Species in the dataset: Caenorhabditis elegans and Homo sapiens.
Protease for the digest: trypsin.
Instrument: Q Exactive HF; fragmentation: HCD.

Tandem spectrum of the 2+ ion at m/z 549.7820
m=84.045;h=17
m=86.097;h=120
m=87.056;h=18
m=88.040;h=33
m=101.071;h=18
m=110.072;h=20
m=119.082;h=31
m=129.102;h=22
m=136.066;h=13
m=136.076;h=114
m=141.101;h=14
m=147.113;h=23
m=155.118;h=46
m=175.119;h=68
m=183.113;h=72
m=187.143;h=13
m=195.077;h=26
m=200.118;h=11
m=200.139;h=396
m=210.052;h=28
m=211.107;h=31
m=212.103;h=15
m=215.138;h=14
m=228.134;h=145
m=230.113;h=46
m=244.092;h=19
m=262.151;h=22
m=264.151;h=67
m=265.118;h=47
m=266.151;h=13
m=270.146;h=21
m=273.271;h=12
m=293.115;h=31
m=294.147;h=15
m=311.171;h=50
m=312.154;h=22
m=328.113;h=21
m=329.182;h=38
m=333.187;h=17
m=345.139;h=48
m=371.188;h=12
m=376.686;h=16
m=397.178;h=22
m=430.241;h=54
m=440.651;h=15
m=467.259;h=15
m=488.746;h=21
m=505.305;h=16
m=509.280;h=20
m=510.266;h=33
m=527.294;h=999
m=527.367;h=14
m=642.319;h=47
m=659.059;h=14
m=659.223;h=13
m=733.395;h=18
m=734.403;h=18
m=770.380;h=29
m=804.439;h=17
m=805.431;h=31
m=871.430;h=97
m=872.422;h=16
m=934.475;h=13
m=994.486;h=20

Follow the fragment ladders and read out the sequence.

The precursor m/z of 549.7820 at charge 2+ translates to a neutral mass of 1097.549 Da.

y series, C-terminal end first, starting from the mass of water plus a proton (19.018):
y1 175.119: +156.101 = R
y2 262.151: +87.032 = S
y3 333.187: +71.036 = A
y4 430.241: +97.054 = P
y5 527.294: +97.053 = P
y6 642.319: +115.025 = D
y7 770.380: +128.061 = Q
y8 871.430: +101.050 = T
Intact peptide (MH+) less the final y ion: 227.13 = a gap that may be A + R, or L/I + N, or Q + V (this step gives no order)

b series, reading in from the N-terminus, initial value a proton (1.007):
b2 228.134: +227.127 = a gap that may be A + R, or L/I + N, or Q + V (this step gives no order)
b3 329.182: +101.048 = T

The steps fix <227.127>TQDPPASR, where a mass stands for residues that they leave open.

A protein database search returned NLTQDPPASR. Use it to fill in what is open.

Gap 227.127 -> NL (227.127)
Calculated mass 1097.547 Da; observed 1097.549 Da.

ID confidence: 99%
Assigned peaks: 84.045 [Imm-Q-NH3], 86.097 [Imm-L/I], 87.056 [a1], 88.040 [Imm-D], 101.071 [Imm-Q], 175.119 [y1], 187.143 [internal-LT-CO], 200.139 [a2], 211.107 [b2-NH3], 212.103 [internal-TQ-H2O], 215.138 [internal-LT], 228.134 [b2], 230.113 [internal-TQ], 244.092 [internal-QD], 262.151 [y2], 264.151 [y5++], 266.151 [internal-PPA], 311.171 [b3-H2O], 312.154 [b3-NH3], 329.182 [b3], 333.187 [y3], 345.139 [internal-TQD], 376.686 [y7-H2O++], 430.241 [y4], 509.280 [y5-H2O], 510.266 [y5-NH3], 527.294 [y5], 642.319 [y6], 770.380 [y7], 871.430 [y8]